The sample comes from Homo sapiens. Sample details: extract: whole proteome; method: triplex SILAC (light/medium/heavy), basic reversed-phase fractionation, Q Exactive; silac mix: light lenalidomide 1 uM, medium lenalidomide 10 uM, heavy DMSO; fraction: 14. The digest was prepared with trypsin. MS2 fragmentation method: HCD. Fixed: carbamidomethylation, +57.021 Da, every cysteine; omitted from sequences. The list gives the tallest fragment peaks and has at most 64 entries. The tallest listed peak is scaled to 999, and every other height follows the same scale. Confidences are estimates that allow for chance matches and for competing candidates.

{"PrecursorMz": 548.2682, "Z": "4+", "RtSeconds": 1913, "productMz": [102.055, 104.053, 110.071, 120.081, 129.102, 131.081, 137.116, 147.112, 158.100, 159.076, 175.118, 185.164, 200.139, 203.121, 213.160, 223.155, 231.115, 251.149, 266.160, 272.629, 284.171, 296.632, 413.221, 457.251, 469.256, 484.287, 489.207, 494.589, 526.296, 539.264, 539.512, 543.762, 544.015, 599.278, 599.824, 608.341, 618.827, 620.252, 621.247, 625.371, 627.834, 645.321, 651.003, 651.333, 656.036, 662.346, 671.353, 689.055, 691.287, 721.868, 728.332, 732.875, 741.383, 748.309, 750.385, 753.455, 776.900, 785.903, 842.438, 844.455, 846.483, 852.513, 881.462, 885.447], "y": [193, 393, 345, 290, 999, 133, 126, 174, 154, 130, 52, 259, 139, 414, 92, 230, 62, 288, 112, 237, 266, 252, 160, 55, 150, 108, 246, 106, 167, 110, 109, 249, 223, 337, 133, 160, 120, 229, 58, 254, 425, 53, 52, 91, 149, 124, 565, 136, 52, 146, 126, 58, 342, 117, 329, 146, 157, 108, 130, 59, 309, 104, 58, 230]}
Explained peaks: 102.055 is immonium E | 104.053 is immonium M | 110.071 is immonium H | 129.102 is y1-H2O | 131.081 is int. GT-CO | 147.112 is y1 | 159.076 is int. GT | 185.164 is int. VL-CO | 200.139 is b2 | 213.160 is int. VL | 266.160 is y2-H2O | 284.171 is y2 | 489.207 is b4 | 526.296 is y4 | 543.762 is precursor-H2O++++ | 544.015 is precursor-NH3++++ | 608.341 is y5-NH3 | 618.827 is y11-H2O++ | 620.252 is b5 | 625.371 is y5 | 627.834 is y11++ | 662.346 is y12-H2O++ | 671.353 is y12++ | 691.287 is b6 | 721.868 is y13++ | 741.383 is y14-H2O++ | 748.309 is b7 | 750.385 is y14++ | 753.455 is y6 | 776.900 is y15-H2O++ | 785.903 is y15++ | 852.513 is y7
Best candidate: AKECMAGTSGSEEVKVLEHK
Match confidence: 99%
Calculated monoisotopic mass: 2189.0457 Da | Intensity explained: 61% | Bonds covered: 13 of 19 | Taxon: Homo sapiens | Precursor neutral mass: 2189.044 Da